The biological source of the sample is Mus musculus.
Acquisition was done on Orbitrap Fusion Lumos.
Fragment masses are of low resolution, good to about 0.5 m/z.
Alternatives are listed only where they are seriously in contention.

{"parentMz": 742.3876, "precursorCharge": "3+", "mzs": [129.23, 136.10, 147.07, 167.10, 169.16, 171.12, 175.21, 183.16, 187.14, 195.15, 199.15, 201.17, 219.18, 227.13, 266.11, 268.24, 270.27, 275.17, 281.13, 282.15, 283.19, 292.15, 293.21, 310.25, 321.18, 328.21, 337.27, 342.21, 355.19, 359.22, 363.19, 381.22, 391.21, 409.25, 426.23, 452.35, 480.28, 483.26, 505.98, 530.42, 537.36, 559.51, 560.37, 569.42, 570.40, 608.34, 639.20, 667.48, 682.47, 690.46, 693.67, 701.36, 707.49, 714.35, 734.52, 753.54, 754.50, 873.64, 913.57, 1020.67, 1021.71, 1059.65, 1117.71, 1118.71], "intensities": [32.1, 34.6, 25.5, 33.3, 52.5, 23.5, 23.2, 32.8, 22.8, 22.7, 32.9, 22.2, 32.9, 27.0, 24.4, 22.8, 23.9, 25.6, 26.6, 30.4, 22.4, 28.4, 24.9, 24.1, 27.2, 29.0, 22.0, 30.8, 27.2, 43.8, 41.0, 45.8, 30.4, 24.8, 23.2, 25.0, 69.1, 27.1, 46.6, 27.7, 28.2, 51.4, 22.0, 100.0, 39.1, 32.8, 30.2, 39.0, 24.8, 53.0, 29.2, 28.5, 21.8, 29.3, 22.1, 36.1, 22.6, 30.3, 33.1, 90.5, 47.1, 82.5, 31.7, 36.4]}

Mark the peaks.
y1 175.21
y3 359.22
y5 569.42
y6 682.47
y7 753.54
y10 1020.67
y11 1117.71
y11^2+ 559.51
y12^2+ 608.34
y17^2+ 873.64
b2 187.14
b4 381.22
b5 480.28
b7 690.46
b2-H2O 169.16
b4-H2O 363.19
b10-H3PO4 913.57
b11-H3PO4^2+ 505.98
y5 13C 570.40
y7 13C 754.50
y10 13C 1021.71

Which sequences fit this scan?
ADHGVPLPGS[Phospho]PPPAVALPLPSR
P(correct): 99%
Lower-ranked matches: none found

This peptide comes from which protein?
Ubiquitin carboxyl-terminal hydrolase 21 (Usp21, Q9QZL6), residues 84 to 105.

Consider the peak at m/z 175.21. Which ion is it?
The signal at m/z 175.21 is annotated y1: the last residue (R), charge 1+.

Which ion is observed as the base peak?
For m/z 569.42, the assignment is y5: the last 5 residues (PLPSR), charge 1+.

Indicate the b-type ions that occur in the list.
b2, b4, b5 and b7.